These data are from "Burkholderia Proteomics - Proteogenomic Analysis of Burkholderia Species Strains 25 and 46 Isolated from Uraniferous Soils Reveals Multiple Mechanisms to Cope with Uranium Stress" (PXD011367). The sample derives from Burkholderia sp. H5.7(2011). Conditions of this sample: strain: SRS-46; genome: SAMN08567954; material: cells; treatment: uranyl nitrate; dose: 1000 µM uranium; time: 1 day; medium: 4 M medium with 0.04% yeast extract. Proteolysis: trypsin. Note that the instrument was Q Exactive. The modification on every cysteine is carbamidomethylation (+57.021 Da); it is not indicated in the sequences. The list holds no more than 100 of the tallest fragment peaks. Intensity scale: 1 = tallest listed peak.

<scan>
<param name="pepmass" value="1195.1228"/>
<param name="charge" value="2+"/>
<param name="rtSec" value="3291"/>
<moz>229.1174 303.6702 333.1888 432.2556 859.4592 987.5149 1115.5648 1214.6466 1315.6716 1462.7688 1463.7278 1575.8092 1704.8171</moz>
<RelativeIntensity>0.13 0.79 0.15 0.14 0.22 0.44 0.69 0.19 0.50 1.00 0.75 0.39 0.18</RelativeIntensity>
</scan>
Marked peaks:
ion	m/z
y3	333.1888
y4	432.2556
y8	859.4592
y10	987.5149
y11	1115.5648
y12	1214.6466
y13	1315.6716
y14	1462.7688
b2	229.1174
Putative peptide: DLLSANAEIFTVQGAALNEVASR (0.90)
PTMs: none
Mass error: +1.1 ppm
Cleavages seen: 9 of 22
Order not shown by the fragments: D1-L2, L3-I9, G14-A15, A16-E19, A21-R23